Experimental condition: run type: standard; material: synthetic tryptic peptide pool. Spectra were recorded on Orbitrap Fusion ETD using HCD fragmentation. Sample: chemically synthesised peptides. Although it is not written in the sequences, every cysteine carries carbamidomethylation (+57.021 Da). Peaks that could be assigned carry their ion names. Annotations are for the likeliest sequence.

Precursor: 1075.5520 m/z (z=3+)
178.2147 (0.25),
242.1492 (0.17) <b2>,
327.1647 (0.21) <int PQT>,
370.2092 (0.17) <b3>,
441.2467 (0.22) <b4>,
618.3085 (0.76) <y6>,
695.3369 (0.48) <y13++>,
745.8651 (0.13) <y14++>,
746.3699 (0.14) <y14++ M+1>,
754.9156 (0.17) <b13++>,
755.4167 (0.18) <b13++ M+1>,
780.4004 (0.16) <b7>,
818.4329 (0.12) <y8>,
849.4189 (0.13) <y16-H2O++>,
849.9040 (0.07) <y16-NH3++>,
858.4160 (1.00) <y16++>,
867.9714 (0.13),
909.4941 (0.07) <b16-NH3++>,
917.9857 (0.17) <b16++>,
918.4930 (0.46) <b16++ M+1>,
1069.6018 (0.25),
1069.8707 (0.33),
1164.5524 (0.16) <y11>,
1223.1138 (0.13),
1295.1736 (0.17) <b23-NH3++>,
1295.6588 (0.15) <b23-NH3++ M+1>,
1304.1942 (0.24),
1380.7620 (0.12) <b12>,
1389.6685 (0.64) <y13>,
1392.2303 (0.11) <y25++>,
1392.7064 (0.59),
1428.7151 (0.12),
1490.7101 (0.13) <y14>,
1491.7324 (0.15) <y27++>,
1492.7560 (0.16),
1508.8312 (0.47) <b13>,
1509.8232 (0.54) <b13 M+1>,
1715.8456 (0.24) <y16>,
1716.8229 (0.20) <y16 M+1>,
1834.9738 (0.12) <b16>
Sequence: LQQAPNQPKIYVQPQTPQSQMSLPASSEK isolated at M+1
Reliability: favoured, 70%
Close rivals: LQQAPNQPKIYVQ[Deamidated]PQTPQSQMSLPASSEK [outside chance, 20%]
Measured neutral mass: 3223.634 Da (M+1 peak)